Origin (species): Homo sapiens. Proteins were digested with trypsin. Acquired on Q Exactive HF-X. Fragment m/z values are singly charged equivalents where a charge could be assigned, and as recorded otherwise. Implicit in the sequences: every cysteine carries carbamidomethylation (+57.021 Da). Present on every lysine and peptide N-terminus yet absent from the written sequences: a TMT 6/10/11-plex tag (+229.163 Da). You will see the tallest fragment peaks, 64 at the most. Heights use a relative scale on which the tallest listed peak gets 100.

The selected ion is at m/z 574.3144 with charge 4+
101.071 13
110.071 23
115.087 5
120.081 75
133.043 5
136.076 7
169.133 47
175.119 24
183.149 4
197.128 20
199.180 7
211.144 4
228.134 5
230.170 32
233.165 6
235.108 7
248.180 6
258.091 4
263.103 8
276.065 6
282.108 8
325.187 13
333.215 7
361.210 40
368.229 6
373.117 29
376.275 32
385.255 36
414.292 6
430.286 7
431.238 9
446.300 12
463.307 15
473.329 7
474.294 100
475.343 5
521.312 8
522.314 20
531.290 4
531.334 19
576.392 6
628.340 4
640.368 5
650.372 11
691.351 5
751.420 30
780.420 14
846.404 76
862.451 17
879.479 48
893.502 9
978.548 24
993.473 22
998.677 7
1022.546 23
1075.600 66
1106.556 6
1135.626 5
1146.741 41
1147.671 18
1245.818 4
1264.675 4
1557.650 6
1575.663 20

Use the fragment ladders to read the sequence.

The precursor, m/z 574.3144 with charge state 4+, has neutral mass 2293.228 Da.

y-ion series, C-terminus onward, starting at 19.018 (water plus a proton):
y1 175.119: +156.101 = R
y3 385.255: +210.136 = possibly L/I + P
y4 522.314: +137.059 = H
y5 650.372: +128.058 = Q
y6 751.420: +101.048 = T
y7 879.479: +128.059 = Q
y8 978.548: +99.069 = V
y9 1075.600: +97.052 = P
The gap from the last y ion to the whole peptide (MH+) is 1218.64, which corresponds to an unread stretch

b ladder as read from the N-terminus, with a proton (1.007) as the base:
b1 361.210: +360.203 = M with the terminal +229.16
b2 474.294: +113.084 = L/I
b ion 846.404: +372.110 = an unread stretch
b ion 993.473: +147.069 = F
b ion 1106.556: +113.083 = L/I

Joining the ladders at b 1106.556 and y 1075.600: 113.09 = L/I

That gives ML<372.110>FLLPVQTQH<210.136>R; these steps do not settle the rest. I and L are not distinguished.

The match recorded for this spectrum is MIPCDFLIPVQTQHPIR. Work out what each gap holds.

PC(cam)D accounts for the 372.110 gap (calc. 372.110).
PI accounts for the 210.136 gap (calc. 210.137).
Total: 2293.228 Da calculated, 2293.228 Da from the precursor.

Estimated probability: 99%
Annotation:
b2: 474.29
b5: 846.40
imm(F): 120.08
y9: 1075.60
y7: 879.48
int. PV-CO: 169.13
b1: 361.21
y3: 385.26
whole tag: 230.17
y6: 751.42
int. PCD: 373.12
y8: 978.55
y1: 175.12
imm(H): 110.07
b6: 993.47
y4: 522.31
int. PV: 197.13
y14++: 862.45
imm(Q): 101.07
int. PVQ: 325.19
a2: 446.30
y5: 650.37
y7-H2O++: 431.24
int. DF: 263.10
int. DF-CO: 235.11
a1: 333.22
int. CD: 276.07
b7: 1106.56
y3-NH3: 368.23
int. PVQTQH: 691.35
imm(C(cam)): 133.04
int. VQ: 228.13
int. IP-CO: 183.15
int. PC: 258.09
int. IP: 211.14